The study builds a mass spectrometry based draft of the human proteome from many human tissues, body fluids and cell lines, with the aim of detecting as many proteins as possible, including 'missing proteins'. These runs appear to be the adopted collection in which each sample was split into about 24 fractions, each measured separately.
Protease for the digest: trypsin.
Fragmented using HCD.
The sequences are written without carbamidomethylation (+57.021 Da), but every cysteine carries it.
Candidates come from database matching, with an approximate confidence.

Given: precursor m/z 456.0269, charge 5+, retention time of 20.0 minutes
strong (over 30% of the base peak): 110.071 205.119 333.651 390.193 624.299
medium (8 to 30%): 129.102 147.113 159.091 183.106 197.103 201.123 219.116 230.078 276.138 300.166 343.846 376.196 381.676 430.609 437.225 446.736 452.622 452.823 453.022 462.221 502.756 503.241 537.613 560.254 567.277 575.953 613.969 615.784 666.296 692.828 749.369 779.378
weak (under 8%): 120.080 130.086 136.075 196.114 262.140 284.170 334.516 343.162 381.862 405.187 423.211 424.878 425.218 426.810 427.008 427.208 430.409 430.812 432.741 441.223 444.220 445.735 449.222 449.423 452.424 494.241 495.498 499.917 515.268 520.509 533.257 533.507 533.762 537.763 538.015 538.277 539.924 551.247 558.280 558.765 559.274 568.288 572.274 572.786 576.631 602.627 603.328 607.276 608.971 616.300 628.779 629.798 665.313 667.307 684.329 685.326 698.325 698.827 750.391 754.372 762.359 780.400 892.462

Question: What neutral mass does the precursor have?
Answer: From (m/z − 1.00728) × 5 we get 2275.098 Da.

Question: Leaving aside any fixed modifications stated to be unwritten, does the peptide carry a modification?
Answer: Yes, this peptide carries acetylation on the N-terminus.

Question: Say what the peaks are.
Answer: 147.113 (y1 +K); 262.140 (y2 +D); 159.091 (y4^3+ +GR); 445.735 (y7^2+ +MRQ); 502.756 (y8^2+ +N); 567.277 (y9^2+ +E); 624.299 (y10^2+ +N); 692.828 (y11^2+ +H); 462.221 (y11^3+); 749.369 (y12^2+ +I); 499.917 (y12^3+); 537.613 (y13^3+ +I); 575.953 (y14^3+ +D); 613.969 (y15^3+ +N); 300.166 (b2 +[+42.0106]-RT); 437.225 (b3 +H); 219.116 (b3^2+); 276.138 (b4^2+ +N); 666.296 (b5 +D); 333.651 (b5^2+); 779.378 (b6 +I); 390.193 (b6^2+); 892.462 (b7 +I); 446.736 (b7^2+); 515.268 (b8^2+ +H); 343.846 (b8^3+); 381.862 (b9^3+ +N); 424.878 (b10^3+ +E); 129.102 (y1-H2O); 130.086 (y1-NH3); 494.241 (y8-NH3^2+); 558.765 (y9-NH3^2+); 615.784 (y10-NH3^2+); 533.257 (b4-H2O); 762.359 (b6-NH3); 381.676 (b6-NH3^2+); 452.424 (prec-H2O^5+); 452.622 (prec-NH3^5+); 230.078 (int ND); 343.162 (int NDI); 110.071 (imm. H); 452.823 (prec-NH3^5+ isotope); 453.022 (prec-NH3^5+ 2nd isotope)

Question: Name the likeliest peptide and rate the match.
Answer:
#1 [+42.0106]-RTHNDIIHNENMRQGRDK: secure

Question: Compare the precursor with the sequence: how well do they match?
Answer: Theoretical m/z 456.0270; mass error -0.3 ppm.

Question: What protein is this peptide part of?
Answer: Ezrin (EZR, P15311), residues 547 to 564.

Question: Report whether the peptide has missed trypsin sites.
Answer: 3 missed: after R1, R13 and R16.

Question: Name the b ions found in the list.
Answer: b2, b3, b4, b5, b6, b7, b8, b9 and b10.